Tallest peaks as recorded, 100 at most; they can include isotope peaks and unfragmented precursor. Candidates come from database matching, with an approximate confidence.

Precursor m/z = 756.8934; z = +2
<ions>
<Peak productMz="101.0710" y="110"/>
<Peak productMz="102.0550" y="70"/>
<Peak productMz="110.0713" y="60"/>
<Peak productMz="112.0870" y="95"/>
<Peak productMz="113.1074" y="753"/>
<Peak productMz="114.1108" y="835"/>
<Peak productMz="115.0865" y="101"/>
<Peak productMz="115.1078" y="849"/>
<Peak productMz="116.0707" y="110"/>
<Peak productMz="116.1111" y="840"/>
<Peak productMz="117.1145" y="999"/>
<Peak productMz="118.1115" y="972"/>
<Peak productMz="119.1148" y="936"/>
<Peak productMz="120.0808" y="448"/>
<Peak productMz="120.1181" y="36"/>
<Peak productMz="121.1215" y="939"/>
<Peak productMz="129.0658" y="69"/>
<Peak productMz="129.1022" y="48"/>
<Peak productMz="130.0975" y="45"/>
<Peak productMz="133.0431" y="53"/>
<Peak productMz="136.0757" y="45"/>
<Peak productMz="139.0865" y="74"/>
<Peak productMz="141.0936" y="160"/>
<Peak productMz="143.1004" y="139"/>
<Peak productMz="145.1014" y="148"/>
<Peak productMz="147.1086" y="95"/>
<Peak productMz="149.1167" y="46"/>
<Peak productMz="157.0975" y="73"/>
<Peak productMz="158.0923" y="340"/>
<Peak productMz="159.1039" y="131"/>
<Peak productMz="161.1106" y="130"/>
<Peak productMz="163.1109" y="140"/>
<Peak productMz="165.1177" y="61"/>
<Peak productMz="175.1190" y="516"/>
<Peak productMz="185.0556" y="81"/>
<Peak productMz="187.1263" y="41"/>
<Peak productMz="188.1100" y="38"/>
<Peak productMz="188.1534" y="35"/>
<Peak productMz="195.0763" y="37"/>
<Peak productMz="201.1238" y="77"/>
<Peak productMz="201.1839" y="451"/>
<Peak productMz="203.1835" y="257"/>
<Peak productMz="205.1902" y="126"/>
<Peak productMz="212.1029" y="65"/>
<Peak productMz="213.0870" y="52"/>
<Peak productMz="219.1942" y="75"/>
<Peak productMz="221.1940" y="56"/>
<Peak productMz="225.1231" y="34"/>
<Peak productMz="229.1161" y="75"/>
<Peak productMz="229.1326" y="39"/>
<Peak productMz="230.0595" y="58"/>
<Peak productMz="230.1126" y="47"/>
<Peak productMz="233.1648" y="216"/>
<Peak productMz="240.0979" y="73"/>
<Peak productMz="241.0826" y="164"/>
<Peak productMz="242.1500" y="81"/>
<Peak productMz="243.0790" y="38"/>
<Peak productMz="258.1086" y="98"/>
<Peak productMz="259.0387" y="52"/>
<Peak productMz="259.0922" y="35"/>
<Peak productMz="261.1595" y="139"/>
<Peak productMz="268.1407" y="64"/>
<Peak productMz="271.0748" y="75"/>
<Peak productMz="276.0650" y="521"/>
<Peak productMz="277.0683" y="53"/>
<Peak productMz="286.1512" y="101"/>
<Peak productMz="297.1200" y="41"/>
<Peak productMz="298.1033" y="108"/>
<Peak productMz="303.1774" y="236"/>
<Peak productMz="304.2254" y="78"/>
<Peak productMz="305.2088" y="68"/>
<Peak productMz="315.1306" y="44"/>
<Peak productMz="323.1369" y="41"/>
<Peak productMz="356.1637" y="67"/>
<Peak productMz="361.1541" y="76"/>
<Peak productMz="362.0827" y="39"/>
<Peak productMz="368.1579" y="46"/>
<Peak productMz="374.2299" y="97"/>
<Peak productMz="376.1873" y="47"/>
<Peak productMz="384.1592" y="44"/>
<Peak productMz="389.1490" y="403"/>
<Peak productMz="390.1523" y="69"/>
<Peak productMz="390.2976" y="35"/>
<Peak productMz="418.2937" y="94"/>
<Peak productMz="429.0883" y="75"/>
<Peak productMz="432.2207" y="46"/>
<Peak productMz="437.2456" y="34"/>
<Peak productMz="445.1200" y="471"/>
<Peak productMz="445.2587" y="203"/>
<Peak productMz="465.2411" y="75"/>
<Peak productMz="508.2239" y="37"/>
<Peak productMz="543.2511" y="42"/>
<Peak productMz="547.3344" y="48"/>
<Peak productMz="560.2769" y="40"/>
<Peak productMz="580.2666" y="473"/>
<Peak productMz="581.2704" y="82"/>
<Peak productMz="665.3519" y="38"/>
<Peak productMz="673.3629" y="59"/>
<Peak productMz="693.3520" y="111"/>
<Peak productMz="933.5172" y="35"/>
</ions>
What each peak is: imm. Q at 101.07; imm. E at 102.06; imm. R-NH3 at 112.09; reporter at 113.11; reporter at 114.11; reporter at 115.11; reporter at 116.11; reporter at 117.11; reporter at 118.11; reporter at 119.11; reporter at 120.12; reporter at 121.12; imm. C(cam) at 133.04; y(1)-NH3 at 158.09; y(1) at 175.12; y(2)-NH3 at 229.13; internal EGA-H2O at 240.10; internal EGA at 258.11; y(3)-NH3 at 286.15; internal QEG-H2O at 297.12; y(3) at 303.18; cleaved tag at 305.21; internal QEG at 315.13; internal DLF at 376.19; y(4) at 432.22; a(1) at 437.25; b(1) at 465.24; y(5)-NH3 at 543.25; y(5) at 560.28; b(2) at 580.27; b(2) isotope at 581.27; a(3) at 665.35; y(6) at 673.36; b(3) at 693.35; y(8) at 933.52
Proposed peptides:
* (itraq8)-C(cam)DLFIQEGAR, 0.99
Modifications: an iTRAQ 8-plex tag on the N-terminus and carbamidomethylation on C1
Calculated monoisotopic mass: 1511.7709 Da
Precursor error: +0.9 ppm
Cleavages seen: 8 of 9
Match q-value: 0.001
Protein match: Cytokine-like nuclear factor N-PAC (Glyr1, Q5RKH0)
Observed mass: 1511.772 Da
Order taken from the database: G8-A9

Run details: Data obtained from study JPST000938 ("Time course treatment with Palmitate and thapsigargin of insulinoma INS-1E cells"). Derived from Rattus rattus. Sample conditions: material: INS-1E insulinoma cells; strain: INS-1E. Digest: trypsin. Instrument: LTQ Orbitrap Velos; fragmentation: HCD.